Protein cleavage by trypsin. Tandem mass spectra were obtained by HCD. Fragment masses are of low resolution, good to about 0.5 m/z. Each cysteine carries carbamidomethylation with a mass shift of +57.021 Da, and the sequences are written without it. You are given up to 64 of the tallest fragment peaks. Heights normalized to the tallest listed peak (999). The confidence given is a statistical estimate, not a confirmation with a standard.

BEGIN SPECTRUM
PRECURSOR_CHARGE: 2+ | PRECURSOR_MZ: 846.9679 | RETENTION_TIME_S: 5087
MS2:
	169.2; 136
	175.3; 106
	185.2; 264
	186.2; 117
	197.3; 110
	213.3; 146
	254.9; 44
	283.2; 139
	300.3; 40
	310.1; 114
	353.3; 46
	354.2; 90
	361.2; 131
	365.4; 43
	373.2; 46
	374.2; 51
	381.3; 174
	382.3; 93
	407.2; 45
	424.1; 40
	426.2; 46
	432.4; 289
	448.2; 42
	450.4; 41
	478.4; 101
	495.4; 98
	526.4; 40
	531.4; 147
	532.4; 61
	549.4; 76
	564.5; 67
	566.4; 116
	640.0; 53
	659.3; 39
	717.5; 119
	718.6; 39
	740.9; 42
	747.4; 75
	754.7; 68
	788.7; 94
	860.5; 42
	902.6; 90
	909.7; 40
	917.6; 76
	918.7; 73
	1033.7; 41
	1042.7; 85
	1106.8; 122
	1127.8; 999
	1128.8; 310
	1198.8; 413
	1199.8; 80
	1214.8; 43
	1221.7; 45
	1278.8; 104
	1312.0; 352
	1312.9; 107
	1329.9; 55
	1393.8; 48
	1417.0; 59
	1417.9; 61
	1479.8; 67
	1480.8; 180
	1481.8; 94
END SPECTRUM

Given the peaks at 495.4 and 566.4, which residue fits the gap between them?
The residue mass of alanine (A) is 71.0, which matches the gap of 71.0.

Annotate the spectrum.
mz,ion
169.2,b2-NH3
175.3,y1
283.2,b3
354.2,a4
365.4,b4-NH3
373.2,y3-H2O
374.2,y3-NH3
450.4,y8-H2O++
478.4,b5-NH3
495.4,b5
549.4,b6-NH3
564.5,y10++
566.4,b6
747.4,y6
754.7,y14++
860.5,y7
917.6,y8
1127.8,y10
1128.8,y10 13C
1198.8,y11
1199.8,y11 13C
1312.0,y12
1312.9,y12 13C
1393.8,y13-NH3

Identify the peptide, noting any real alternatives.
ANPVLAPLGLEVQESR (0.99)

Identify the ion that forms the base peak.
m/z 1127.8 is assigned as y10, that is, the last 10 residues (PLGLEVQESR), charge 1+.

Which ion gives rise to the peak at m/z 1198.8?
What appears at m/z 1198.8 is y11, namely the last 11 residues (APLGLEVQESR), charge 1+.

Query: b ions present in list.
b3, b5 and b6.